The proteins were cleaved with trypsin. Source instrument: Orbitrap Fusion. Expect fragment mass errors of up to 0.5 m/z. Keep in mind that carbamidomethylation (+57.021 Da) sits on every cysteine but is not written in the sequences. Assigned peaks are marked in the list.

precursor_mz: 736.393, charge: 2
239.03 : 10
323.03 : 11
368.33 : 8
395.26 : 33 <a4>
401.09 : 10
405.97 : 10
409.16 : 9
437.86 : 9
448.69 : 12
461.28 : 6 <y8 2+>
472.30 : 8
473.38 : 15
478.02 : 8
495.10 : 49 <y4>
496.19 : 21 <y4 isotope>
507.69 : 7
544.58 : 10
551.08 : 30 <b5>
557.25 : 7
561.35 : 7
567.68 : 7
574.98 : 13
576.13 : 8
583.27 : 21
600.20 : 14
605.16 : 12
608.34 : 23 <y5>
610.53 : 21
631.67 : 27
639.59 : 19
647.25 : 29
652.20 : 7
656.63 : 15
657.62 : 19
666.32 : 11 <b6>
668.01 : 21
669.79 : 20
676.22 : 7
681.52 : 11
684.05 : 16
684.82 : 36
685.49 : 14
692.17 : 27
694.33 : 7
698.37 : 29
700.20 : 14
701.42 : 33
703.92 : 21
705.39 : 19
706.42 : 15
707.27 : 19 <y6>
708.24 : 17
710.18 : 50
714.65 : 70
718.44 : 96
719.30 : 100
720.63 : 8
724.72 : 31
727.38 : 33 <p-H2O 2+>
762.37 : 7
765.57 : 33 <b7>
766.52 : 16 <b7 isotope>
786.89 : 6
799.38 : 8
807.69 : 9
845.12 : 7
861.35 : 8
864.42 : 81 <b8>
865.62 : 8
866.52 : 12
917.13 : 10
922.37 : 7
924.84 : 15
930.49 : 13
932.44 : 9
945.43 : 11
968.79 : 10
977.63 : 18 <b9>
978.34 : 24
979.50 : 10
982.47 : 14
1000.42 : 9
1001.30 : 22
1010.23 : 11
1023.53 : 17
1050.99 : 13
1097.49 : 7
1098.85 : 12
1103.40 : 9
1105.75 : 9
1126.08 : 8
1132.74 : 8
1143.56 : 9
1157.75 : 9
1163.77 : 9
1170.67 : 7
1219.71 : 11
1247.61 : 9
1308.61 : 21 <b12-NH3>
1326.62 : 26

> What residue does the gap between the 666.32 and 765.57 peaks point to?
The match is valine (V): gap 99.25, residue mass 99.07.

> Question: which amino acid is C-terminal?
Lysine (K).

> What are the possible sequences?
(-17.03)-QPTLQDVVLGQYK
ID confidence: secure, 98%